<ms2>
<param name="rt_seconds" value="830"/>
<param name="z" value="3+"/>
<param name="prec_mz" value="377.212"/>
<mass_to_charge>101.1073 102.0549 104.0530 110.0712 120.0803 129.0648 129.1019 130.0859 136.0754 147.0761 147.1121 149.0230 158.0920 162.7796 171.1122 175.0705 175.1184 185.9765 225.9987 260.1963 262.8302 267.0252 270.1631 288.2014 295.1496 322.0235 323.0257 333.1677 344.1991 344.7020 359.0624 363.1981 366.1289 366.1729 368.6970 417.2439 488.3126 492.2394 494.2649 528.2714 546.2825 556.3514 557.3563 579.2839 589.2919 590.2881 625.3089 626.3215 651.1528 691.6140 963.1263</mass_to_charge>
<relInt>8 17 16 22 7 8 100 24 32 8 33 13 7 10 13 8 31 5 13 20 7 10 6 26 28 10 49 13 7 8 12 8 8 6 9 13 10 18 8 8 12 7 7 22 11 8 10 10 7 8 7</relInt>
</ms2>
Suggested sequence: KKPTEEEIR
Reliability: 0.99
Could also be: none found
Molecular formula: C48H84N14O17
Theoretical neutral mass: 1128.6139 Da
Bond coverage: 5 of 8
Protein match: tRNA endonuclease ANKZF1 (ANKZF1, Q9H8Y5)
Residues: 374-382
Stretches of unproven order: P3-E5
Interpreted peaks: a1 = 101.1073, E immonium = 102.0549, b2(2+) = 129.1019, y1-NH3 = 158.0920, y1 = 175.1184, y2 = 288.2014, y3 = 417.2439, y4-H2O = 528.2714, y4 = 546.2825

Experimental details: Taxon: Homo sapiens. Sample details: treatment: untreated. Protein cleavage by trypsin. Peptides were fragmented with HCD and the spectra were recorded on Orbitrap Exploris 240.